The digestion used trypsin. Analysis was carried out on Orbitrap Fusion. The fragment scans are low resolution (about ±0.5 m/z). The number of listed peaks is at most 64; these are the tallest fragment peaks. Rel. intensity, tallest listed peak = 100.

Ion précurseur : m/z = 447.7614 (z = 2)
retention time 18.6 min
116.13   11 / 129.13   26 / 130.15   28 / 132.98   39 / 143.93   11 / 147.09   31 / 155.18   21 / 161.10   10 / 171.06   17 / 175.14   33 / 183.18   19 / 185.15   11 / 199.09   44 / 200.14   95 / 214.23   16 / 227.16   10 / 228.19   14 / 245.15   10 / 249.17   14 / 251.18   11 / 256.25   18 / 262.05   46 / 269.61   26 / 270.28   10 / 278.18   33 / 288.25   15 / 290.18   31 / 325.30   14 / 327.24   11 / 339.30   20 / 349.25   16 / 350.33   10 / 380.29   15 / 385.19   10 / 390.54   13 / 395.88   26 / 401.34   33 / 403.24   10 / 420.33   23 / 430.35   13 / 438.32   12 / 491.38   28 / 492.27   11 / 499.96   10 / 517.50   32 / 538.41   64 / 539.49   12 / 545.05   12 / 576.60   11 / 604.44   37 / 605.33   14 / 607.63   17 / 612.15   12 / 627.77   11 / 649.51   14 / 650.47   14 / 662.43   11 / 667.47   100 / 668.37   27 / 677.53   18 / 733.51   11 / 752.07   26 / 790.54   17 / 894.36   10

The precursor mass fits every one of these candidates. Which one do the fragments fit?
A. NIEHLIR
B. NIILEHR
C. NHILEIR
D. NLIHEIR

(A)
Totals of matched b and y ions: 9 for A, 4 for B, 4 for C and 6 for D.

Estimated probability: 99%
Annotation:
- y(1), 175.14
- y(2), 288.25
- y(3), 401.34
- y(4), 538.41
- y(5), 667.47
- b(2), 228.19
- b(3)-H2O, 339.30
- a(2), 200.14
- y(4) isotope, 539.49
- y(5) isotope, 668.37